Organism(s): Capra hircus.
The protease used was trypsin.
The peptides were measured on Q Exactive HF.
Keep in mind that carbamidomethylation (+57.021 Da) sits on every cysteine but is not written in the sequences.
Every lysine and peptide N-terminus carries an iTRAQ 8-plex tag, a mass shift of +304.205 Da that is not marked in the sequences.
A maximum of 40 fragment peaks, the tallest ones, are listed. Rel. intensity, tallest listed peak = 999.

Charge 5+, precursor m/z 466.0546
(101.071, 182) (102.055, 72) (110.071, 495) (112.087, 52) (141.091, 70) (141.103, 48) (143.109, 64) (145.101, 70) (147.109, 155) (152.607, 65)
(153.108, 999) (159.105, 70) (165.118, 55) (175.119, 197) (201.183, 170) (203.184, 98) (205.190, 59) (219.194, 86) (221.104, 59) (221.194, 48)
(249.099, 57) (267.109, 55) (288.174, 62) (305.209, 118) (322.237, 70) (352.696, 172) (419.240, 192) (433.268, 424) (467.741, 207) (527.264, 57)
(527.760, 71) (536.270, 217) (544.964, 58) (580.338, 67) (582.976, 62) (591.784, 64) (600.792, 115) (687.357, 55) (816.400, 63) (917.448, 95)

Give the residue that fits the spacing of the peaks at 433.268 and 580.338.
For a gap of 147.070, the match is phenylalanine (F), with residue mass 147.068.

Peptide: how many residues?
A total of 13 residues.

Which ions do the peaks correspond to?
175.119 (y1 +R); 419.240 (y3 +PF); 288.174 (y4++ +R); 352.696 (y5++ +E); 467.741 (y7++ +TE); 536.270 (y8++ +H); 600.792 (y9++ +E); 544.964 (y10+++ +K); 582.976 (y11+++ +N); 433.268 (b1 +Q); 580.338 (b2 +F); 687.357 (y5-NH3); 816.400 (y6-NH3); 917.448 (y7-NH3); 527.264 (y8-H2O++); 527.760 (y8-NH3++); 591.784 (y9-H2O++); 249.099 (internal EH-H2O); 267.109 (internal EH); 101.071 (imm(Q)); 102.055 (imm(E)); 110.071 (imm(H)); 112.087 (imm(R-NH3))

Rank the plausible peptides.
QFNKEHTEERPFR
Est. probability: 0.99
Runners-up: -

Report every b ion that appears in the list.
b1 and b2.

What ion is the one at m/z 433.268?
Identity of m/z 433.268: b1 - the first residue (Q), charge 1+.

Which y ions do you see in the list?
y1, y3, y4, y5, y7, y8, y9, y10 and y11.